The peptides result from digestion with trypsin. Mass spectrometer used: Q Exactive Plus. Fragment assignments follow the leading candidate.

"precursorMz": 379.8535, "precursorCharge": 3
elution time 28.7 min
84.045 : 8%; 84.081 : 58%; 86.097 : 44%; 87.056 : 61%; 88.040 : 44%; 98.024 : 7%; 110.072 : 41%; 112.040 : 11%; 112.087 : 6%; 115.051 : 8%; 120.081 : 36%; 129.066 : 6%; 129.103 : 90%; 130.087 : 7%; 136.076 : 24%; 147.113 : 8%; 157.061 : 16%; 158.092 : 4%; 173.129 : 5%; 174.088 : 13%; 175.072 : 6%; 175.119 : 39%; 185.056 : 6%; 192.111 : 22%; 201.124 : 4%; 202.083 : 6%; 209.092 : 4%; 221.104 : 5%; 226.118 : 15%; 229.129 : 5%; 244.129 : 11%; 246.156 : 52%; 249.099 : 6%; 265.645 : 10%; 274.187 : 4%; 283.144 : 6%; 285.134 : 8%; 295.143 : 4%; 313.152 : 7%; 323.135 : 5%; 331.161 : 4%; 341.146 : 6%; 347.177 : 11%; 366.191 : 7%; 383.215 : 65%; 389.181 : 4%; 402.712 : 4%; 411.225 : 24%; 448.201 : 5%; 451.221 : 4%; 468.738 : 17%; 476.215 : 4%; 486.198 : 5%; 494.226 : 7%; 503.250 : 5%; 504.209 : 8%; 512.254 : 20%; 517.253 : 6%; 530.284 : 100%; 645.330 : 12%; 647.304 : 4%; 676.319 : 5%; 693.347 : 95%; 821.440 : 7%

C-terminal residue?
R (arginine).

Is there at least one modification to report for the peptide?
Modifications to report: none.

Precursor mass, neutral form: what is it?
That works out to 1136.539 Da: (m/z − 1.00728) × 3.

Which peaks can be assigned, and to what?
[(84.081, "Imm-K-NH3"), (87.056, "a1"), (88.040, "Imm-D"), (110.072, "Imm-H"), (112.087, "Imm-R-NH3"), (120.081, "Imm-F"), (136.076, "Imm-Y"), (158.092, "y1-NH3"), (174.088, "a2"), (175.119, "y1"), (185.056, "b2-NH3"), (192.111, "y3(2+)"), (202.083, "b2"), (229.129, "y2-NH3"), (244.129, "internal-DK"), (246.156, "y2"), (265.645, "y4(2+)"), (285.134, "internal-FH"), (313.152, "internal-SDK-H2O"), (331.161, "internal-SDK"), (347.177, "y5(2+)"), (366.191, "y3-NH3"), (383.215, "y3"), (402.712, "y6-NH3(2+)"), (411.225, "y6(2+)"), (448.201, "internal-YFH"), (468.738, "y7(2+)"), (494.226, "internal-SDKY"), (503.250, "y8-H2O(2+)"), (512.254, "y8(2+)"), (530.284, "y4"), (676.319, "y5-NH3"), (693.347, "y5"), (821.440, "y6")]

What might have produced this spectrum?
NSDKYFHAR
Reliability: secure

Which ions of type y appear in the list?
y1, y2, y3, y4, y5, y6, y7 and y8.

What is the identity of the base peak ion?
The signal at m/z 530.284 is annotated y4: the last 4 residues (FHAR), charge 1+.